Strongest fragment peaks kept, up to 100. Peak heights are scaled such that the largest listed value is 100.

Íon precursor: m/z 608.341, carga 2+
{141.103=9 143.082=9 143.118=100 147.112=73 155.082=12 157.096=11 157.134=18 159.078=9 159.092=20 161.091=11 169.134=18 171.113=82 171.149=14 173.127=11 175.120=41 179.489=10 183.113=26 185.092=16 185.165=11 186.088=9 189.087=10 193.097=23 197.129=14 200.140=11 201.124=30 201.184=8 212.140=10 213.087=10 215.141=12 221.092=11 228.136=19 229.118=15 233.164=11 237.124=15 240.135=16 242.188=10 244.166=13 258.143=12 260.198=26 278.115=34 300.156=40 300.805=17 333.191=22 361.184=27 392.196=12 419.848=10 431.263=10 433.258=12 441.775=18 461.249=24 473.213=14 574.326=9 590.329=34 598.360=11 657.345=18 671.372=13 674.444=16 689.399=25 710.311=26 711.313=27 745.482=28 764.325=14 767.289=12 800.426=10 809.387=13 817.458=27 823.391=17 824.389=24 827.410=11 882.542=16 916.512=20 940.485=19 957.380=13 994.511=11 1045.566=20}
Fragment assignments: 143.118 [a2] | 147.112 [y1] | 159.092 [Imm-W] | 171.113 [b2] | 240.135 [internal VSA-H2O] | 258.143 [internal VSA] | 300.156 [b3] | 333.191 [y2] | 590.329 [y5] | 689.399 [y6] | 800.426 [y7-NH3] | 817.458 [y7] | 916.512 [y8] | 1045.566 [y9]
Peptide: AVEVQVSAVWK (confidence 99%)
Molecular formula: C56H90N14O16
Calculated monoisotopic mass: 1214.6659 Da
Matched intensity: 34%
Source protein: Alpha-mannosidase 2 (Man2a1, P28494)
Measured neutral mass: 1214.667 Da

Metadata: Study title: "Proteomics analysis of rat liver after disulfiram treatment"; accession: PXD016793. The sample material stems from Rattus norvegicus. Conditions of this sample: strain: Sprague-Dawley; material: liver; treatment: none (standard diet alone); dose: 0 mg/kg body weight; medium: standard diet; time: 12 weeks. Cleaved with trypsin. Which instrument and fragmentation? Q Exactive and HCD.